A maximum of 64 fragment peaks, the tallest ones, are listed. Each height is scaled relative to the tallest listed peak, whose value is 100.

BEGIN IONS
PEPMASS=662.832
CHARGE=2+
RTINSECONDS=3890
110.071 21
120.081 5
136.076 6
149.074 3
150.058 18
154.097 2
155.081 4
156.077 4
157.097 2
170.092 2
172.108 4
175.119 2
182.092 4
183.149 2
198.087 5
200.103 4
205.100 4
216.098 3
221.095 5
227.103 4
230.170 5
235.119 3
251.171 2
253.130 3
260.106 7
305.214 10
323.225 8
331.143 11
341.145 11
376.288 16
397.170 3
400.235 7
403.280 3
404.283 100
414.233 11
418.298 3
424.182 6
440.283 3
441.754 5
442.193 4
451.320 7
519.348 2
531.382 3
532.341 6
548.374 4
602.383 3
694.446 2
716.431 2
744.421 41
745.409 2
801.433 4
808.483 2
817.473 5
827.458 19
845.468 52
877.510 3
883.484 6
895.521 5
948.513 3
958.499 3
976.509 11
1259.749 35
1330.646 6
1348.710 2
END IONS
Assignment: (+304.21)-VPENTMQAM
Estimated probability: 99%
Runners-up: none
Modifications: a TMTpro tag on the N-terminus
Chemical formula: C49[13C]7H94N12[15N]2O18S2
Calculated monoisotopic mass: 1323.6487 Da
Bonds covered: 6 of 8
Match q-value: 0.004
Ion assignments: 404.28 (b1) | 845.47 (b5) | 744.42 (b4) | 827.46 (b5-18) | 150.06 (y1) | 376.29 (a1) | 976.51 (b6) | 331.14 (y3-18) | 341.15 (int. PEN) | 305.21 (whole tag) | 260.11 (int. MQ) | 198.09 (int. NT-18) | 817.47 (a5) | 221.10 (y2) | 200.10 (int. QA) | 442.19 (int. PENT) | 227.10 (int. PE) | 172.11 (int. QA-28) | 216.10 (int. NT) | 948.51 (a6) | 602.38 (a3) | 958.50 (b6-18) | 716.43 (a4)

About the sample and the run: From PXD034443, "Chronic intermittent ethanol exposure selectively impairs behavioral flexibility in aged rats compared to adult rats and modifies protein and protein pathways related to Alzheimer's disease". Species sampled: Rattus norvegicus. Sample conditions: material: hippocampus; time: young adult (8 weeks old at start); tmt mix: ethanol gavage and water gavage rats; fraction: 17. Protease: trypsin. MS used: Q Exactive HF.